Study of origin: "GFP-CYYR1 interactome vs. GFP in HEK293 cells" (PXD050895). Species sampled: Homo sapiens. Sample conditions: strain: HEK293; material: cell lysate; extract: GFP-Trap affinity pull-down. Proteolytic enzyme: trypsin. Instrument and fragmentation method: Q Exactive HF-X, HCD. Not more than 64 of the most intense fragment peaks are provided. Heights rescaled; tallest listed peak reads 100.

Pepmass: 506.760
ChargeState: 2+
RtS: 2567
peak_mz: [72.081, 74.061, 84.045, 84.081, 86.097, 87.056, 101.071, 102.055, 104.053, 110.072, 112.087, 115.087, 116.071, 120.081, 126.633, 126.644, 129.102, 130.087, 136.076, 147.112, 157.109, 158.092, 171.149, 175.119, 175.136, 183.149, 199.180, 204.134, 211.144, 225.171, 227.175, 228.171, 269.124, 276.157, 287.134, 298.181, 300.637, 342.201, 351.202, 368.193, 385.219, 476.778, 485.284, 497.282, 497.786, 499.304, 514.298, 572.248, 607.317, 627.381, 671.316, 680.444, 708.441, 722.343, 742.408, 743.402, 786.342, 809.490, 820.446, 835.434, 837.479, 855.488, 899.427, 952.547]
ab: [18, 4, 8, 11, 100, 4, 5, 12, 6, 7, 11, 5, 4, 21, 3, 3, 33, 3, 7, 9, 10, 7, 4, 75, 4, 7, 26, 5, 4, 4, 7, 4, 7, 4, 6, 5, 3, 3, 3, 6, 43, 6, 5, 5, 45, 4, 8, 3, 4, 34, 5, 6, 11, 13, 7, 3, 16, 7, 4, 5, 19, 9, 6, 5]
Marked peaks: immonium V at 72.081, immonium L/I at 86.097, immonium M at 104.053, immonium R-NH3 at 112.087, immonium Y at 136.076, y1-H2O at 157.109, y1-NH3 at 158.092, y1 at 175.119, a2 at 199.180, b2 at 227.175, b3 at 342.201, y4 at 572.248, y5-CH4SO at 607.317, y5 at 671.316, y6-CH4SO at 722.343, y6 at 786.342, y7 at 899.427
Match: ILDVM[Oxidation]YSR - 0.99
Modified residues: oxidation on M5
Monoisotopic mass: 1011.5059 Da
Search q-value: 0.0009
Protein: DNA-dependent protein kinase catalytic subunit (PRKDC, P78527)
Location: 1876-1883
Precursor neutral mass: 1011.505 Da
Probable co-eluting peptide: RLDLPIER, 2+, precursor 506.30. Ions: b3 at 385.219, y4 at 514.298, y5 at 627.381, b6 at 708.441, y6 at 742.408, b7 at 837.479, y7 at 855.488